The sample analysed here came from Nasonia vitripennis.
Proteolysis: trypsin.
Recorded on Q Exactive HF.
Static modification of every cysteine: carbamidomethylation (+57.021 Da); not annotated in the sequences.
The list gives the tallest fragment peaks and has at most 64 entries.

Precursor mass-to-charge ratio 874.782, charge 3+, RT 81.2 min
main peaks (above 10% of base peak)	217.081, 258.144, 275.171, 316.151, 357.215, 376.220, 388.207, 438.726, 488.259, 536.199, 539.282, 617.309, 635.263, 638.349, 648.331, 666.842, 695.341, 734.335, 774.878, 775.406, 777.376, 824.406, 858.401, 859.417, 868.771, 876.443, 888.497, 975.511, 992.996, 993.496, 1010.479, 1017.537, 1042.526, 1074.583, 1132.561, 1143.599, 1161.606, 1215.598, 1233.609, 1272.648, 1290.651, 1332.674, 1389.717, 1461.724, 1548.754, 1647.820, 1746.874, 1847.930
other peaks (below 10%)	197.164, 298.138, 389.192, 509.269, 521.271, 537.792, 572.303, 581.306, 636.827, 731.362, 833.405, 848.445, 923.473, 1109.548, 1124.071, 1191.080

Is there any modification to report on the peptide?
Nope.

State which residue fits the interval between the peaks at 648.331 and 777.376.
Peak-to-peak difference 129.045; matches glutamate (E), residue mass 129.043.

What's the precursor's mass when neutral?
In daltons, 2621.324, from (m/z − 1.00728) × 3.

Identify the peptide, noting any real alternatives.
KIDYQEVVVSEVTDELHVYTQK
Assignment confidence: 99%
Other contenders: nothing close

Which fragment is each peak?
217.081 -> int. SE, 258.144 -> y2-NH3, 275.171 -> y2, 298.138 -> int. VSE-H2O, 316.151 -> int. VSE, 357.215 -> b3, 376.220 -> y3, 388.207 -> y6²⁺, 389.192 -> b6²⁺, 438.726 -> b7²⁺, 488.259 -> b8²⁺, 509.269 -> y8²⁺, 521.271 -> y4-H2O, 536.199 -> int. DYQE, 537.792 -> b9²⁺, 539.282 -> y4, 572.303 -> b10-H2O²⁺, 581.306 -> b10²⁺, 617.309 -> y10²⁺, 636.827 -> b11-H2O²⁺, 638.349 -> y5, 648.331 -> b5, 666.842 -> y11²⁺, 731.362 -> y12²⁺, 774.878 -> y13²⁺, 775.406 -> y6, 777.376 -> b6, 824.406 -> y14²⁺, 848.445 -> a7, 859.417 -> b7-NH3, 868.771 -> prec-H2O³⁺, 876.443 -> b7, 888.497 -> y7, 923.473 -> y16²⁺, 975.511 -> b8, 992.996 -> b17²⁺, 993.496 -> b17²⁺ isotope, 1017.537 -> y8, 1042.526 -> b18²⁺, 1074.583 -> b9, 1124.071 -> b19²⁺, 1132.561 -> y9, 1143.599 -> b10-H2O, 1161.606 -> b10, 1191.080 -> y20²⁺, 1215.598 -> y10-H2O, 1233.609 -> y10, 1272.648 -> b11-H2O, 1290.651 -> b11, 1332.674 -> y11, 1389.717 -> b12, 1461.724 -> y12, 1548.754 -> y13, 1647.820 -> y14, 1746.874 -> y15, 1847.930 -> b16

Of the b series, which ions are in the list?
b3, b5, b6, b7, b8, b9, b10, b11, b12, b16, b17, b18 and b19.